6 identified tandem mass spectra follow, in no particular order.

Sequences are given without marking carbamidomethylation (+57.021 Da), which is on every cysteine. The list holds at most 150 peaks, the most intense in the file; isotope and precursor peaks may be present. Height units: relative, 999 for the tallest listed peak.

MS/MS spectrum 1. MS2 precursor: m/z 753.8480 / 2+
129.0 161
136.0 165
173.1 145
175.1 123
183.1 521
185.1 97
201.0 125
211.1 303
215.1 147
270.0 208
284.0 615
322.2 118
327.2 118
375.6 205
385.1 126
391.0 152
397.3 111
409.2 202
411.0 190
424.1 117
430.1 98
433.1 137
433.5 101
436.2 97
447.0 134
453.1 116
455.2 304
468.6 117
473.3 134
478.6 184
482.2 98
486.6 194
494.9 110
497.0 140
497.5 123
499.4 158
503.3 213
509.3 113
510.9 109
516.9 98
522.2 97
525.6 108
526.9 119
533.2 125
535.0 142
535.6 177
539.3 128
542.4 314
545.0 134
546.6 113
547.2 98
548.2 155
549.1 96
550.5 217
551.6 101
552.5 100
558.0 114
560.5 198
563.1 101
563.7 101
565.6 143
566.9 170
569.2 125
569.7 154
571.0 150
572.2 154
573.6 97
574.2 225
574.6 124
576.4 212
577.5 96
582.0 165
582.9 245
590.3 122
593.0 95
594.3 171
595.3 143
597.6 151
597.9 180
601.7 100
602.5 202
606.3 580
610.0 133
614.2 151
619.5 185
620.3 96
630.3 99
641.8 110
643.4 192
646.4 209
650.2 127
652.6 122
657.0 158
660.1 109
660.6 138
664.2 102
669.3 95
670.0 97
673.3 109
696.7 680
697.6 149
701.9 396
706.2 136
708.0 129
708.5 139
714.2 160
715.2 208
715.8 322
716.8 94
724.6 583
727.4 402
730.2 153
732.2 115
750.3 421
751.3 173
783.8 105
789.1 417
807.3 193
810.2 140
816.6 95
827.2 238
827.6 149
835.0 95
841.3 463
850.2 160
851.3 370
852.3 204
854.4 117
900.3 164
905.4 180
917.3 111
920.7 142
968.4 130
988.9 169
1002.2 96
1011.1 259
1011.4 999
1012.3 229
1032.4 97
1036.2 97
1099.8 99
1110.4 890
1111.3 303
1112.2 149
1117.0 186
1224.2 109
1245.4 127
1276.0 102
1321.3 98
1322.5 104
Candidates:
  GEPIVCTPEDAYR 99%
Formula: C64H99N17O23S; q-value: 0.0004; Protein: Carbamoyltransferase (Tery_1703, Q114V6); Precursor neutral mass: 1505.681 Da
What each peak is: 136.0: imm(Y), 175.1: y1, 284.0: b3, 409.2: y3, 732.2: y6-H2O, 750.3: y6, 751.3: y6 iso1, 851.3: y7, 852.3: y7 iso1, 854.4: b8, 1011.4: y8, 1012.3: y8 iso1, 1110.4: y9, 1111.3: y9 iso1

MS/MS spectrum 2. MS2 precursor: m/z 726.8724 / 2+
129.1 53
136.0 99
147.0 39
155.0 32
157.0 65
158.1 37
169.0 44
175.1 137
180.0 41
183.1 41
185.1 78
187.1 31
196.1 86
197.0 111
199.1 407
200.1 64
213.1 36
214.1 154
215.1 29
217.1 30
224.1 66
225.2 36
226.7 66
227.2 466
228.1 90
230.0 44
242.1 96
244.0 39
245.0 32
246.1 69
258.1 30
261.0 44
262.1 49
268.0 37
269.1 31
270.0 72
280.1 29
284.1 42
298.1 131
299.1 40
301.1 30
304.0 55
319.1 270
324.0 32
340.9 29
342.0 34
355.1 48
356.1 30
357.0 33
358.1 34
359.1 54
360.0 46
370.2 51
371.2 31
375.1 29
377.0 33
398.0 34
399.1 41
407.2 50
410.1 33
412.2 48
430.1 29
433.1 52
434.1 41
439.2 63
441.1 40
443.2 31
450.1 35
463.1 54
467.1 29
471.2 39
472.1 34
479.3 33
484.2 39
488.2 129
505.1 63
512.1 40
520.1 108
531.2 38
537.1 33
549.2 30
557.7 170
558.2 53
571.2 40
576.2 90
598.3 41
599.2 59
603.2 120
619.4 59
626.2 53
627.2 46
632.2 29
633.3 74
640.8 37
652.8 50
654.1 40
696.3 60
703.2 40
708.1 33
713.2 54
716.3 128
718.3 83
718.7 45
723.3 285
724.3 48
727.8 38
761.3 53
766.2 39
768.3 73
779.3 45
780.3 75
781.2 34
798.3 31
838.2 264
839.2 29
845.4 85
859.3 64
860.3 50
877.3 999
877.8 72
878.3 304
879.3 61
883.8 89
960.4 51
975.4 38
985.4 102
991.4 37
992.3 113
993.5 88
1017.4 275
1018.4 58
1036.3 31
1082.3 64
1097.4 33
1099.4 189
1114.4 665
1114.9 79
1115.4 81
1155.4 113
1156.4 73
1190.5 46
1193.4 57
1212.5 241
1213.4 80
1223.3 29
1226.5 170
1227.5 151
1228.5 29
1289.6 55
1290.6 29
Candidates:
  ILAYDPFISEER 99%
Formula: C67H101N15O21; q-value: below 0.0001; Protein: D-3-phosphoglycerate dehydrogenase (Tery_4196, Q10X24); Precursor neutral mass: 1451.730 Da
What each peak is: 136.0: imm(Y), 157.0: y1-H2O, 175.1: y1, 199.1: a2, 227.2: b2, 280.1: b3-H2O, 298.1: b3, 304.0: y2, 433.1: y3, 443.2: b4-H2O, 520.1: y4, 558.2: b5-H2O, 576.2: b5, 633.3: y5, 780.3: y6, 781.2: y6 iso1, 877.3: y7, 975.4: y8-NH3, 992.3: y8, 993.5: y8 iso1, 1155.4: y9, 1156.4: y9 iso1, 1226.5: y10, 1227.5: y10 iso1

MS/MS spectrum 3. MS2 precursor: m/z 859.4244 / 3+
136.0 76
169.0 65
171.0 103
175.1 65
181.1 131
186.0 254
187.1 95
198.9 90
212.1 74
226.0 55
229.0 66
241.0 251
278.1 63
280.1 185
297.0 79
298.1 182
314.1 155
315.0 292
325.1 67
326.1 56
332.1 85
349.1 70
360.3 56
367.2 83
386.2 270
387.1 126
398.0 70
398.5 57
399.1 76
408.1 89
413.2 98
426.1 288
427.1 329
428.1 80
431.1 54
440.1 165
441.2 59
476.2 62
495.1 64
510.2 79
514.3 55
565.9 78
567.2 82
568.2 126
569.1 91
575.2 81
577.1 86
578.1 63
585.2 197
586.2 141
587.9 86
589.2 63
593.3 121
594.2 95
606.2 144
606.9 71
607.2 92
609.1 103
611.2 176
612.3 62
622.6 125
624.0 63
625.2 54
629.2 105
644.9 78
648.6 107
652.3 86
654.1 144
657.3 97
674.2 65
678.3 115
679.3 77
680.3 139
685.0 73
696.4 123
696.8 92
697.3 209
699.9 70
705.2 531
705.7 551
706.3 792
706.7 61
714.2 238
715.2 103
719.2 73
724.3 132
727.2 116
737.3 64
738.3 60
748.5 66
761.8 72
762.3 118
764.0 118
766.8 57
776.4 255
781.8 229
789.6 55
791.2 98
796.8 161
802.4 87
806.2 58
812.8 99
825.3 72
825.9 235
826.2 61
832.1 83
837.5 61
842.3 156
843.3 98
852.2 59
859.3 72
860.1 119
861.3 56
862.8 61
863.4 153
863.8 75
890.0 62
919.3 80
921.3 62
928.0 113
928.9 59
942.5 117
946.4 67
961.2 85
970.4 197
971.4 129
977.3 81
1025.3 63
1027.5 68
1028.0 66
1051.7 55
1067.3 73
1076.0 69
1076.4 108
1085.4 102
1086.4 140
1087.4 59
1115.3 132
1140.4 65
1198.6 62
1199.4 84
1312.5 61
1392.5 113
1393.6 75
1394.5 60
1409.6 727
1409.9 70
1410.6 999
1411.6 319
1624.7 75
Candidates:
  [Gln->pyro-Glu]-QEGQPTVETTIPNLDKQEAQPNR 99%
Formula: C108H174N32O41; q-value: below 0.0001; Protein: Sulfite reductase [ferredoxin] (Tery_3544, Q10YP3); Precursor neutral mass: 2575.251 Da
What each peak is: 175.1: y1, 241.0: b2, 280.1: b3-H2O, 298.1: b3, 386.2: y3, 408.1: b4-H2O, 426.1: b4, 427.1: b8++, 495.1: a5, 514.3: y4, 567.2: y5-H2O, 568.2: y5-NH3, 585.2: y5, 606.2: b6-H2O, 657.3: y11++, 696.4: y12-H2O++ or y6-H2O, 697.3: y6-NH3, 705.7: y12++, 706.3: b7-NH3, 714.2: y6, 715.2: y6 iso1, 737.3: b14-H2O++, 762.3: y13++, 812.8: y14++, 825.3: y7-NH3, 842.3: y7, 843.3: y7 iso1, 852.2: b8, 863.4: y15++, 970.4: y8, 971.4: y8 iso1, 1027.5: y18++, 1076.0: y19++, 1085.4: y9, 1198.6: y10, 1312.5: y11, 1409.6: y12

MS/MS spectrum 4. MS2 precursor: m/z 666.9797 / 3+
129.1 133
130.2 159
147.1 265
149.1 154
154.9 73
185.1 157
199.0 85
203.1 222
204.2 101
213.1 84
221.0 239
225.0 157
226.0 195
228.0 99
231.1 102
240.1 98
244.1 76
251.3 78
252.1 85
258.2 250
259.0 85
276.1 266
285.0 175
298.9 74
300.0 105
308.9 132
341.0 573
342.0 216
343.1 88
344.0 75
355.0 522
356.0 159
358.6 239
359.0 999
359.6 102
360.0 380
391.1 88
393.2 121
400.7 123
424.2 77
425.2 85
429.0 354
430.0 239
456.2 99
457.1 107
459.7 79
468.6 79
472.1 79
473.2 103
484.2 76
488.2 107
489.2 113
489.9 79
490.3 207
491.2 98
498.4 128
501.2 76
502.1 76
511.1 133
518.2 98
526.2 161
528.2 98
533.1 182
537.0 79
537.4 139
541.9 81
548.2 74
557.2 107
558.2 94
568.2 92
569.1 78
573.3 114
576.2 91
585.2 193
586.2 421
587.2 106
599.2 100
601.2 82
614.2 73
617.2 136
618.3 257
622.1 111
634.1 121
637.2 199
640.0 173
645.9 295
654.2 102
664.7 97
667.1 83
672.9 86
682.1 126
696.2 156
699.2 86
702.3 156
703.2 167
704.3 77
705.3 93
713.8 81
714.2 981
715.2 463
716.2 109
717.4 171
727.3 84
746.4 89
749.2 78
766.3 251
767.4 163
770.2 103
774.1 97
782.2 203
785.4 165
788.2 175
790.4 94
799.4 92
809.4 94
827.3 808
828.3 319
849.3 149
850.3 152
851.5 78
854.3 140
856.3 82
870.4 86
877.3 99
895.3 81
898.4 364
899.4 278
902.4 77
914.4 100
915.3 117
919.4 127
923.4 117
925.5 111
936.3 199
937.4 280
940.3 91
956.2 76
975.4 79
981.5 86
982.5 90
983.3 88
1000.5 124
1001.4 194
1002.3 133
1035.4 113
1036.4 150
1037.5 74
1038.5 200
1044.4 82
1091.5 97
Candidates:
  KPTEEEIATSM[Oxidation]EM[Oxidation]TIEK 99%
Formula: C82H139N19O34S2; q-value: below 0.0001; Protein: RNA polymerase sigma factor SigA (sigA, Q10UV2); Precursor neutral mass: 1997.917 Da
What each peak is: 129.1: y1-H2O, 147.1: y1, 226.0: b2, 276.1: y2, 456.2: b4, 473.2: y4-NH3, 490.3: y4, 501.2: y8++, 585.2: b5, 617.2: b11++, 637.2: y5, 714.2: b6, 715.2: b6 iso1, 749.2: y6-NH3, 766.3: y6, 827.3: b7, 828.3: b7 iso1, 895.3: y7-H2O, 898.4: b8, 1000.5: y8

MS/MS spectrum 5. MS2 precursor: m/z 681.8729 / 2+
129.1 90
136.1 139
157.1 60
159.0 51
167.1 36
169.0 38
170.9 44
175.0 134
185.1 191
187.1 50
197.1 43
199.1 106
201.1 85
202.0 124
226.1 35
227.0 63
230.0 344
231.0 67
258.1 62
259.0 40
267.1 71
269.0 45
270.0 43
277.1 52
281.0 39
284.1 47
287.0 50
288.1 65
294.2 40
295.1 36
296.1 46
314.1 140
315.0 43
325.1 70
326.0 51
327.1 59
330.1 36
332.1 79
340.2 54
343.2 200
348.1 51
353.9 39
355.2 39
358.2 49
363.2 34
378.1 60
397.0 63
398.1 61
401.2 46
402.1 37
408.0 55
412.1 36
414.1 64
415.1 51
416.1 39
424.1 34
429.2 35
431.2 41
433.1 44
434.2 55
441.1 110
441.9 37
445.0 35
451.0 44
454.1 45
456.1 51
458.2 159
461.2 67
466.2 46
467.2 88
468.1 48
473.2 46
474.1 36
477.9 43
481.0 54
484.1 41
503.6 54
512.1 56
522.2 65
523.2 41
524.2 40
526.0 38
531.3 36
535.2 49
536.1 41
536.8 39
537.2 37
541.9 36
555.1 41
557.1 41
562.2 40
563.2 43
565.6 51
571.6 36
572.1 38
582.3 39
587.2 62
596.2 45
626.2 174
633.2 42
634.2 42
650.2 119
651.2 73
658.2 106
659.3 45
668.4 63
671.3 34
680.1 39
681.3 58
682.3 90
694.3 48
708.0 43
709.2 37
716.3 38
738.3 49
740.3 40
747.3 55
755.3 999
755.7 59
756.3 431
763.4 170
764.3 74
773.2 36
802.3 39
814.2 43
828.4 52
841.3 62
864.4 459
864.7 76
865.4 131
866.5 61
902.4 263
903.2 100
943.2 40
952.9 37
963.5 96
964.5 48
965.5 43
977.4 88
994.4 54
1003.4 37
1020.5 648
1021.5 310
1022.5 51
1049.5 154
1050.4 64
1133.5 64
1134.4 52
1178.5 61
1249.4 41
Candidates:
  NDIGVTIQAYLR 99%
Formula: C60H99N17O19; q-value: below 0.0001; Protein: L-glutamate gamma-semialdehyde dehydrogenase (Tery_3446, Q10YY5); Precursor neutral mass: 1361.731 Da
What each peak is: 136.1: imm(Y), 175.0: y1, 202.0: a2, 230.0: b2, 288.1: y2, 325.1: b3-H2O, 343.2: b3, 434.2: y3-NH3, 522.2: y4, 582.3: b6-H2O, 633.2: y5-NH3, 650.2: y5, 763.4: y6, 764.3: y6 iso1, 841.3: b8, 864.4: y7, 963.5: y8, 964.5: y8 iso1, 1020.5: y9, 1021.5: y9 iso1, 1133.5: y10, 1134.4: y10 iso1

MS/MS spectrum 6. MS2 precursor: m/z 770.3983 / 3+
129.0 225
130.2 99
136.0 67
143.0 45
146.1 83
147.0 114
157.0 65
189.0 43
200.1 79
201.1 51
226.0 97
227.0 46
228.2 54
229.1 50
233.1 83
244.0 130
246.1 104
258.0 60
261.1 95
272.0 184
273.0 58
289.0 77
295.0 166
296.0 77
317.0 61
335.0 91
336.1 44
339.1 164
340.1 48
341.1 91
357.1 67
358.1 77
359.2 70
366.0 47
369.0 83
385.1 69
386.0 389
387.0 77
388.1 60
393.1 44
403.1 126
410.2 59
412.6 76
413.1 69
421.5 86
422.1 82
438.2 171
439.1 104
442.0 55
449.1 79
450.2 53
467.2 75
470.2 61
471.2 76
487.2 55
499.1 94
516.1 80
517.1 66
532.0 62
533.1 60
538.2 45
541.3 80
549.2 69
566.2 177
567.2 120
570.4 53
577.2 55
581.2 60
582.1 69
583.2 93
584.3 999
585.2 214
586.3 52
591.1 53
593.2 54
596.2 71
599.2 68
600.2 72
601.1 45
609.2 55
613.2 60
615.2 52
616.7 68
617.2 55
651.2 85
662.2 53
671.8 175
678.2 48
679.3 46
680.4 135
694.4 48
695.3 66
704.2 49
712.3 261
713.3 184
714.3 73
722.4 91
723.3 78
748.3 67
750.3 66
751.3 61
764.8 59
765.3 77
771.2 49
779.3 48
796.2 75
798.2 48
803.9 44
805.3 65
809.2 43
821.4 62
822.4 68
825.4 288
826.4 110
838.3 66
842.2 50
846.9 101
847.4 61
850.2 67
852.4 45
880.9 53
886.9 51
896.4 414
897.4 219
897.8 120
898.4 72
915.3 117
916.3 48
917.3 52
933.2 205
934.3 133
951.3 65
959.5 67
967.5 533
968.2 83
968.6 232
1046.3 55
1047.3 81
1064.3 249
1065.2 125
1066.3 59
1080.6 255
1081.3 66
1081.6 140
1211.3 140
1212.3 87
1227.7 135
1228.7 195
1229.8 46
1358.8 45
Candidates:
  QCNLTSCSMFLAALKPQLVK 99%
Formula: C100H169N27O29S3; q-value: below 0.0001; Protein: Lysozyme (Tery_3633, Q10YH6); Precursor neutral mass: 2308.173 Da
What each peak is: 147.0: y1, 244.0: y4++, 246.1: y2, 272.0: b2-NH3, 289.0: b2, 341.1: y3-H2O, 386.0: b3-NH3, 387.0: b3-NH3 iso1, 403.1: b3, 470.2: y4-NH3, 487.2: y4, 499.1: b4-NH3, 516.1: b4, 541.3: y10++, 584.3: y5, 585.2: y5 iso1, 599.2: b5-H2O, 617.2: b5, 671.8: b11++, 680.4: y12++, 694.4: y6-H2O, 704.2: b6, 712.3: y6, 825.4: y7, 826.4: y7 iso1, 846.9: y15++, 896.4: y8, 897.8: y16++, 933.2: b8-H2O, 934.3: b8-H2O iso1, 951.3: b8, 967.5: y9, 1064.3: b9-H2O, 1080.6: y10, 1211.3: b10-H2O, 1212.3: b10-H2O iso1, 1227.7: y11, 1358.8: y12

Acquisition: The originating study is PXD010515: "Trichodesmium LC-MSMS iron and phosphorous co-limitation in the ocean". Organism(s): Trichodesmium erythraeum IMS101. Sample conditions: strain: IMS101. The proteins had been digested by trypsin. These spectra were measured on Orbitrap Fusion. The fragment scans are low resolution (about ±0.5 m/z).